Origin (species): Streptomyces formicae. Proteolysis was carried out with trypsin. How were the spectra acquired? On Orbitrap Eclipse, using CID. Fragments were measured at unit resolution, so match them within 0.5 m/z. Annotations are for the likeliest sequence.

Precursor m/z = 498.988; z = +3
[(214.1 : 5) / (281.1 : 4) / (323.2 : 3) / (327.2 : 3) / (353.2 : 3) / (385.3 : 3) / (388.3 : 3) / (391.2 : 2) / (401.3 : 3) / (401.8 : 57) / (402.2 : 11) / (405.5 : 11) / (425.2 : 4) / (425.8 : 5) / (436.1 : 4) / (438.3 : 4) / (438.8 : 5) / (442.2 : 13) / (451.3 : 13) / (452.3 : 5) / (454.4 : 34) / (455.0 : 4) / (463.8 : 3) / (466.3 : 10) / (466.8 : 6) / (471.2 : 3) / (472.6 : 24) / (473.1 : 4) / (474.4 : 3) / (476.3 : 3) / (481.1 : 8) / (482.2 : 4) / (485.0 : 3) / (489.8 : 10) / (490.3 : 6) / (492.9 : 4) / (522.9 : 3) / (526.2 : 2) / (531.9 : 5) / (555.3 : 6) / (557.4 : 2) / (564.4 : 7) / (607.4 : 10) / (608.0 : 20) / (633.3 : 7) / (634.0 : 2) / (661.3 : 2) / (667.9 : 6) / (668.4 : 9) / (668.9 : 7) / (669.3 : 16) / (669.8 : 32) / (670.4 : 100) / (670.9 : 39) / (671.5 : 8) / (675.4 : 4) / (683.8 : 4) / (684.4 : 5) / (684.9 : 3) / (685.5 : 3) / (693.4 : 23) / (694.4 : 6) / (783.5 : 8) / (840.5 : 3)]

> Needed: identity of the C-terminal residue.
K, lysine.

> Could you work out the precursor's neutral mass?
1493.942 Da, found by subtracting 1.00728 from the m/z and multiplying the difference by 3.

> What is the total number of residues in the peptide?
7 residues long.

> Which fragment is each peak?
451.3 (y1 +K[+304.2071]) | 564.4 (y2 +L) | 693.4 (y3 +E) | 401.8 (b4 2+) | 466.3 (b5 2+ +E) | 669.3 (b3-H2O) | 670.4 (b3-NH3) | 452.3 (y1 M+1) | 694.4 (y3 M+1)

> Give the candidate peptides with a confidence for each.
[+304.2071]-RLLDELK[+304.2071], 0.85

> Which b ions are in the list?
b4 and b5.

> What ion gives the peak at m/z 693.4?
At m/z 693.4: y3, corresponding to the last 3 residues (ELK), charge 1+.

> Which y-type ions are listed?
y1, y2 and y3.

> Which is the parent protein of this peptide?
Pigment protein (KY5_8117, A0A291QNQ0), residues 249 to 255.